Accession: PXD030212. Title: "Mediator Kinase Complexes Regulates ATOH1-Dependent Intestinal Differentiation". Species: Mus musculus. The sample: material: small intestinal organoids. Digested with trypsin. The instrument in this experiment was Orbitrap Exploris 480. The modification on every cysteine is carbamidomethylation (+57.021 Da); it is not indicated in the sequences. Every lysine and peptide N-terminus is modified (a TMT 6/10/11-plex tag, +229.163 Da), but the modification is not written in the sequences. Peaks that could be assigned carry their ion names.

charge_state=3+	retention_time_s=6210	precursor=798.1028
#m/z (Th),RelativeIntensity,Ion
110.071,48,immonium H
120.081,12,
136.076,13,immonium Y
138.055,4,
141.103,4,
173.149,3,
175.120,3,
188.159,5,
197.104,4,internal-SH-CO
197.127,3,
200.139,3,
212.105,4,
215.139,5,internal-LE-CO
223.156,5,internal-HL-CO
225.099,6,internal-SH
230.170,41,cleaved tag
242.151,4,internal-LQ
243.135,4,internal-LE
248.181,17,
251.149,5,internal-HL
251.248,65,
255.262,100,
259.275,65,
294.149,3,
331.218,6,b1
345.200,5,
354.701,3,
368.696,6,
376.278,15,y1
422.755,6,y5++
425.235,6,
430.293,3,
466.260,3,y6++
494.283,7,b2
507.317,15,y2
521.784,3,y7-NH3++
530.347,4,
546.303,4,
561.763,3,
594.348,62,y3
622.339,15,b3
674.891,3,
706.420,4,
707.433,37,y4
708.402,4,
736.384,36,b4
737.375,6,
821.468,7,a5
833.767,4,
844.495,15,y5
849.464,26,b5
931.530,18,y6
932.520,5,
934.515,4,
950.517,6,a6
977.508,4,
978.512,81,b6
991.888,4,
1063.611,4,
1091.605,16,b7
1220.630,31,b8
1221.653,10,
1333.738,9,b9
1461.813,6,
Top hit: TYQNLEIELQSHLSMK (very strong)
Chemical formula: C100[13C]8H176N24[15N]2O32S; Calculated monoisotopic mass: 2391.2874 Da; Error: -0.3 ppm; Matched intensity: 59%; Bond coverage: 15 of 15; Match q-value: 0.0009; Source protein: Keratin, type I cytoskeletal 20 (Krt20, Q9D312); Protein positions: 299-314; Protein's organism: Mus musculus; Measured neutral mass: 2391.287 Da